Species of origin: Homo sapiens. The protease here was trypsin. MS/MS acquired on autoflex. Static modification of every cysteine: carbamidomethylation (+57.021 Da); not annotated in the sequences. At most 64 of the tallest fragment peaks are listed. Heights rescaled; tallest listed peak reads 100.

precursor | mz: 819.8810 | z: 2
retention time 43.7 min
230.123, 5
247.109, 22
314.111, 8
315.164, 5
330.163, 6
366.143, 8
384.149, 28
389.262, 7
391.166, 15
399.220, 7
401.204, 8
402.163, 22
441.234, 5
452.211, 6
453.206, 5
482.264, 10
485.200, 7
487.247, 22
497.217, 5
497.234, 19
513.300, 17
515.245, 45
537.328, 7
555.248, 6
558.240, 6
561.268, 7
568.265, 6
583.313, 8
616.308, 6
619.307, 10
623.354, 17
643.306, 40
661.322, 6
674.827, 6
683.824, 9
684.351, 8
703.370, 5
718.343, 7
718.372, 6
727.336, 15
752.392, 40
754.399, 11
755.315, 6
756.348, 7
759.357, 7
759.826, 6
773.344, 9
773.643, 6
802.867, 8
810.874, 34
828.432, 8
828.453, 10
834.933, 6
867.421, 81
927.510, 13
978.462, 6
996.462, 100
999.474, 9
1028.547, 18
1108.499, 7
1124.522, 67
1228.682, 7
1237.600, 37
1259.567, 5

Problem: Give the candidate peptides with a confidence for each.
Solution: GGASELQEDESFTLR (confidence 99%)

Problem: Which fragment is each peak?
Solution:
- y8, 996.462
- y7, 867.421
- y9, 1124.522
- b6, 515.245
- y6, 752.392
- b7, 643.306
- y10, 1237.600
- p-18^2, 810.874
- b5-18, 384.149
- a6, 487.247
- b5, 402.163
- b6-18, 497.234
- y5, 623.354
- y12^2, 727.336
- y10^2, 619.307
- y11^2, 683.824
- int(ASEL), 401.204
- y12-18^2, 718.343
- b8-17, 755.315
- y11-18^2, 674.827
- y8-18, 978.462
- int(SEL), 330.163

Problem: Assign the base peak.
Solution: m/z 996.462 = y8; the last 8 residues (EDESFTLR), charge 1+.